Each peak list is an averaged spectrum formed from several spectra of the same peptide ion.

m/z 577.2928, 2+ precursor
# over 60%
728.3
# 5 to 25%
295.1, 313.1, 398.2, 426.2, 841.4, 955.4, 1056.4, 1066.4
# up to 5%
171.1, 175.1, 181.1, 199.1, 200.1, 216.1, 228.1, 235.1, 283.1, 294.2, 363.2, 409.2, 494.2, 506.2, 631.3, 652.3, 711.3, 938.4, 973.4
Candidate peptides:
- PTNIPHMTSR - 0.99
Chemical formula: C48H80N16O15S | Calculated mass: 1152.5710 Da | Intensity explained: 92% | Cleavages seen: 8 of 9 | Protein: Cytochrome P450 2D26 (Cyp2d26, P10634) | Residues: 374-383 | Order not shown by the fragments: T8-S9
Peak annotations: 175.1 y_1; 363.2 y_3; 494.2 y_4; 631.3 y_5; 728.3 y_6; 841.4 y_7; 955.4 y_8; 1056.4 y_9; 199.1 b_2; 313.1 b_3; 426.2 b_4; 711.3 y_6-NH3; 181.1 b_2-H2O; 295.1 b_3-H2O; 409.2 b_4-NH3; 506.2 b_5-NH3; 171.1 a_2; 398.2 a_4

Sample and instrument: The specimen is from Rattus norvegicus. The data were collected using CID fragmentation. Fragments were measured at unit resolution, so match them within 0.5 m/z.